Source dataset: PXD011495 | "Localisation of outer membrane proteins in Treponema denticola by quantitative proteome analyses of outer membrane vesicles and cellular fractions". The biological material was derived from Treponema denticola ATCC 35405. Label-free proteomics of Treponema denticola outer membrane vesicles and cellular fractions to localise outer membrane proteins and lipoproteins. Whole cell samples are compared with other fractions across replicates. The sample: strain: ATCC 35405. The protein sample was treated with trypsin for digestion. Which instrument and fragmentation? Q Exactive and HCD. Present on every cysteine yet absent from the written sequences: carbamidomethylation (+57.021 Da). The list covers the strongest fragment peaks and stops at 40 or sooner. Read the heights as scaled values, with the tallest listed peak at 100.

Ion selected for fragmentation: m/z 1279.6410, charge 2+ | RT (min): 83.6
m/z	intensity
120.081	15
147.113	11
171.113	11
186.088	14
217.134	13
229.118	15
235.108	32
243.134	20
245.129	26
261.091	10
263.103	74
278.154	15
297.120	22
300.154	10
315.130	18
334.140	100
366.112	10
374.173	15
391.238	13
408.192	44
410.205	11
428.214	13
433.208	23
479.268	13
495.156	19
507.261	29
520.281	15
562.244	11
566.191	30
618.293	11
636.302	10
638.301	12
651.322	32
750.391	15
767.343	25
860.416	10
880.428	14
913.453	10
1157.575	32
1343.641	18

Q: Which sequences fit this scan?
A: DFAVEGQLEILGEPFYVMELMK, strong

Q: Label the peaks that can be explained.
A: 120.081 immonium F; 147.113 y1; 171.113 AV internal; 186.088 GQ internal; 217.134 PF-CO internal; 229.118 VE internal; 235.108 a2; 243.134 LE internal; 245.129 PF internal; 261.091 ME internal; 263.103 b2; 278.154 y2; 297.120 EGQ-H2O internal; 300.154 AVE internal; 315.130 EGQ internal; 334.140 b3; 374.173 EPF internal; 391.238 y3; 408.192 PFY internal; 410.205 FYV internal; 428.214 EGQL internal; 433.208 b4; 507.261 PFYV internal; 520.281 y4; 638.301 PFYVM internal; 651.322 y5; 750.391 y6; 767.343 PFYVME internal; 860.416 b8; 913.453 y7; 1157.575 y9; 1343.641 y11

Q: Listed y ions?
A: y1, y2, y3, y4, y5, y6, y7, y9 and y11.

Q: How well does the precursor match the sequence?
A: The theoretical m/z is 1279.6315, which gives an error of +7.4 ppm.

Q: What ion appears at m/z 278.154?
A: Assignment for m/z 278.154: y2, i.e. the last 2 residues (MK), charge 1+.